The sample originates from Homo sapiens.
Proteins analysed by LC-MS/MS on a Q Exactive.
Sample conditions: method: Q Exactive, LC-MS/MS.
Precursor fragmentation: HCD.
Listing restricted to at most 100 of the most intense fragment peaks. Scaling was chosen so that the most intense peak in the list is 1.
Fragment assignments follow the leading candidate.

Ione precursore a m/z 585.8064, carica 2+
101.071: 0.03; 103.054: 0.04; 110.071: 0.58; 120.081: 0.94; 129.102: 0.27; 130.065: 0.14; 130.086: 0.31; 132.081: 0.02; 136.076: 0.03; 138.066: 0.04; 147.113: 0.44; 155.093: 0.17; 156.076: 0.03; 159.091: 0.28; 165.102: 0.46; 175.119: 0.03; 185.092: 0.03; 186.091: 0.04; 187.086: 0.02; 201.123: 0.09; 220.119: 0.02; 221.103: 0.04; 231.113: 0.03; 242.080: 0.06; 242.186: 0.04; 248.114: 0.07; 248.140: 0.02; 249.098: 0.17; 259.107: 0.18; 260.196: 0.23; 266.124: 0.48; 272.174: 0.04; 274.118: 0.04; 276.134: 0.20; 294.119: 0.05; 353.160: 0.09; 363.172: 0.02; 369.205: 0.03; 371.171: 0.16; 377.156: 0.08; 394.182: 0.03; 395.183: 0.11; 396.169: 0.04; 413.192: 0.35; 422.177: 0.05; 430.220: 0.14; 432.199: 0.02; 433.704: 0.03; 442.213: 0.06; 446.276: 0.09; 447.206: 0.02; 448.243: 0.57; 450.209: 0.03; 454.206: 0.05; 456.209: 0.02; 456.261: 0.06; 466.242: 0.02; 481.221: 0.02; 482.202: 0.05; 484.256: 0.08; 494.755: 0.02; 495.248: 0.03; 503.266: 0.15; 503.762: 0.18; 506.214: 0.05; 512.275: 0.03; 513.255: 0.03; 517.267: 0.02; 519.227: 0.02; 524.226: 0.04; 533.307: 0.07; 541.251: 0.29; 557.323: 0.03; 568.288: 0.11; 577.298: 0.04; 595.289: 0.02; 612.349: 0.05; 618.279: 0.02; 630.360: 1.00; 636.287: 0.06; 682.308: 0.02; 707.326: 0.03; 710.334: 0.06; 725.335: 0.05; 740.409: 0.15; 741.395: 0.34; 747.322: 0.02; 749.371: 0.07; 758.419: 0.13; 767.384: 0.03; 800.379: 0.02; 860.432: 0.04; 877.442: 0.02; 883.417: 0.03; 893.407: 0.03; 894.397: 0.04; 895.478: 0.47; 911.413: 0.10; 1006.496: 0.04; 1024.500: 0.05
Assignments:
  147.113 y1
  260.196 y2
  446.276 y3
  533.307 y4
  630.360 y5
  758.419 y6
  895.478 y7
  448.243 y7^2+
  512.275 y8^2+
  276.134 b2
  413.192 b3
  541.251 b4
  725.335 b6
  363.172 b6^2+
  911.413 b7
  456.209 b7^2+
  1024.500 b8
  129.102 y1-18
  130.086 y1-17
  242.186 y2-18
  612.349 y5-18
  740.409 y6-18
  741.395 y6-17
  503.266 y8-18^2+
  503.762 y8-17^2+
  259.107 b2-17
  395.183 b3-18
  396.169 b3-17
  524.226 b4-17
  707.326 b6-18
  893.407 b7-18
  894.397 b7-17
  447.206 b7-18^2+
  1006.496 b8-18
  248.140 a2
  513.255 a4
  883.417 a7
  577.298 parent-17^2+
  185.092 int PS
  266.124 int QH
  274.118 int SW
  353.160 int PSW-18
  371.171 int PSW
  394.182 int QHQ
  450.209 int HQPS
  484.256 int PSWL
  101.071 imm Q
  110.071 imm H
  120.081 imm F
  159.091 imm W
Sequences that fit:
- FQHQPSWLK - near certain
Calculated monoisotopic mass: 1169.5982 Da
Mass error: +0.1 ppm
Cleavages seen: 8 of 8
Source protein: Cocaine esterase (CES2, O00748)
Species: Homo sapiens
Neutral mass: 1169.598 Da